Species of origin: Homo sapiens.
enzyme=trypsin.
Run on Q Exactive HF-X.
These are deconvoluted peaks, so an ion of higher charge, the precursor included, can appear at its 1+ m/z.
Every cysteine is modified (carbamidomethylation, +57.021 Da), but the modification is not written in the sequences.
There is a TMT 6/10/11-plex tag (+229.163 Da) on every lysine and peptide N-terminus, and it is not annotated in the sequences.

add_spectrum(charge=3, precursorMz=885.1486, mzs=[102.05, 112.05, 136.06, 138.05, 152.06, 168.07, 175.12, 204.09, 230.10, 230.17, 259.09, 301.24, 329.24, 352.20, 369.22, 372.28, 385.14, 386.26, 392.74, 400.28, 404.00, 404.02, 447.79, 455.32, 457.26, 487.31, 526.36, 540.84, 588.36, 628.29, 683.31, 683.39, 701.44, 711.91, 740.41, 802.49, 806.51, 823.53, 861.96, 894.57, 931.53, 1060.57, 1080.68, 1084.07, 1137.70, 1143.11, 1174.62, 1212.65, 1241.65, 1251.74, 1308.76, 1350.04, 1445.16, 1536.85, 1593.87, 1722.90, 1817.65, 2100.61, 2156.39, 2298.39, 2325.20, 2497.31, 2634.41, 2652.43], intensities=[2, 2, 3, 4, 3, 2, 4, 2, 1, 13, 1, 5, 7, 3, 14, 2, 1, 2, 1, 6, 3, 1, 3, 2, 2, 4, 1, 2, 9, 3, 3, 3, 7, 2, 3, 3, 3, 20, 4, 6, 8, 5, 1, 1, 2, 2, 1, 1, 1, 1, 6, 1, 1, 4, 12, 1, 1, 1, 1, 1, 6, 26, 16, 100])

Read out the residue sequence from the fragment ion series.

The 3+ precursor ion, m/z 885.1486, has neutral mass 2652.424 Da.

y series, read from the C-terminus, beginning at water plus a proton (19.018):
y1 175.12: +156.10 = R
y3 369.22: +194.10 = a gap, perhaps G + H, or P + P
y5 823.53: +454.31 = a gap, perhaps K(+229.16) + P
y6 894.57: +71.04 = A
y8 1080.68: +186.11 = a gap, perhaps S + V
y9 1137.70: +57.02 = G
y ion 1251.74: +114.04 = perhaps N, or G + G
y ion 1308.76: +57.02 = G
y ion 1536.85: +228.09 = a gap, perhaps M + P, or N + N
y ion 1593.87: +57.02 = G
y ion 1722.90: +129.03 = E
y ion 2325.20: +602.30 = a gap, not read here
Between the last y ion and the whole peptide (MH+): 328.23 = V with the terminal +229.16

b series (read from the N-terminus; start 1.007, a proton):
b1 329.24: +328.23 = V with the terminal +229.16
b2 400.28: +71.04 = A
b3 487.31: +87.03 = S
b4 588.36: +101.05 = T
b5 701.44: +113.08 = L/I
b6 802.49: +101.05 = T
b7 931.53: +129.04 = E
b8 1060.57: +129.04 = E
b ion 1174.62: +114.05 = perhaps N, or G + G

Joining the ladders at b 1174.62 and y 1536.85: 57.03 = G
Joining the ladders at b 1174.62 and y 1308.76: 171.06 = a gap, perhaps G + N

Reading, N- to C-terminus: VASTLTEEGG<171.06>G<114.04>G<186.11>A<454.31><194.10>R (unresolved stretches are given as masses). Mass does not tell L from I, so L stands for either.

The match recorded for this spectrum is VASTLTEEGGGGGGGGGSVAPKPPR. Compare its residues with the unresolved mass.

GGG weighs 171.064, for the gap of 171.06.
GG weighs 114.043, for the gap of 114.04.
SV weighs 186.100, for the gap of 186.11.
PK[TMT6plex] weighs 454.311, for the gap of 454.31.
PP weighs 194.106, for the gap of 194.10.
Calculated mass 2652.424 Da; observed 2652.424 Da.

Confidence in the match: 0.99
What each peak is:
| m/z | ion |
|---|---|
| 102.05 | imm(E) |
| 175.12 | y(1) |
| 230.17 | tag ion |
| 259.09 | internal EE |
| 301.24 | a(1) |
| 329.24 | b(1) |
| 352.20 | y(3)-NH3 |
| 369.22 | y(3) |
| 372.28 | a(2) |
| 400.28 | b(2) |
| 447.79 | y(6)++ |
| 455.32 | internal PK |
| 487.31 | b(3) |
| 526.36 | internal APK |
| 540.84 | y(8)++ |
| 588.36 | b(4) |
| 683.39 | y(13)++ |
| 701.44 | b(5) |
| 711.91 | y(14)++ |
| 740.41 | y(15)++ |
| 802.49 | b(6) |
| 806.51 | y(5)-NH3 |
| 823.53 | y(5) |
| 861.96 | y(18)++ |
| 894.57 | y(6) |
| 931.53 | b(7) |
| 1060.57 | b(8) |
| 1080.68 | y(8) |
| 1084.07 | y(22)++ |
| 1137.70 | y(9) |
| 1143.11 | b(22)++ |
| 1174.62 | b(10) |
| 1251.74 | y(11) |
| 1308.76 | y(12) |
| 1536.85 | y(16) |
| 1593.87 | y(17) |
| 1722.90 | y(18) |
| 2325.20 | y(24) |